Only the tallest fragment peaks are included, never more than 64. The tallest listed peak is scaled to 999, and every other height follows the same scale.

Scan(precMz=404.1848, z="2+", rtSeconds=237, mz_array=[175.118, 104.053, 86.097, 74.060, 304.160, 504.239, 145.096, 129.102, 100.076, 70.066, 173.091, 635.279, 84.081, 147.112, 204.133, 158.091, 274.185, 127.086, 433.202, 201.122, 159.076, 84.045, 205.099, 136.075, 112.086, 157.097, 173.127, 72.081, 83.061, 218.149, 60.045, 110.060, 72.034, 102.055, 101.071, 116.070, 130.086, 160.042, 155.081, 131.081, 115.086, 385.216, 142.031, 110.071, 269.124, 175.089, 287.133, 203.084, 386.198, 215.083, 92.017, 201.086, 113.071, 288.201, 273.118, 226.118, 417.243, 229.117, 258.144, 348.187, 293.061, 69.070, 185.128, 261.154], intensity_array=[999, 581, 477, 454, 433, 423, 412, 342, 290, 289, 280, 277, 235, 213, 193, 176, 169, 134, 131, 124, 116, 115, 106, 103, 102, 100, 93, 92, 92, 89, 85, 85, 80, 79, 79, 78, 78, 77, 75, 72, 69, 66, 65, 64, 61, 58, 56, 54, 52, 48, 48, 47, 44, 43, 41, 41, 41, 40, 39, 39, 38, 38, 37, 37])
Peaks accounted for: 175.118 y1, 104.053 immonium M, 74.060 immonium T, 304.160 y2, 504.239 y4, 145.096 a2, 173.091 b2, 635.279 y5, 158.091 y1-NH3, 433.202 y3, 84.045 immonium E-H2O, 112.086 immonium R-NH3, 102.055 immonium E, 155.081 b2-H2O, 175.089 int(MA-CO), 287.133 y2-NH3, 203.084 int(MA), 201.086 int(AE)
Match: ATMAEER
Match probability: 98%
Modified residues: none | Error: -5.2 ppm | Explained intensity: 50% | Bonds covered: 5 of 6 | Protein: Precorrin-2 C(20)-methyltransferase (cobI, A0A0K2GAM2)

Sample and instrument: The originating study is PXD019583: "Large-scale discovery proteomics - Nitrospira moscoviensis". Biological source: Nitrospira moscoviensis. Recorded for this sample: run type: fraction series; strain: M-1; genome: NZ_CP011801.1; material: cells; medium: NOB mineral salts medium with nitrite; setting: membrane bioreactor, steady state; extract: soluble protein fraction, high pH reversed-phase fractionated; fraction: high pH fraction 1. The digestion used trypsin. Analysis was carried out on Q Exactive.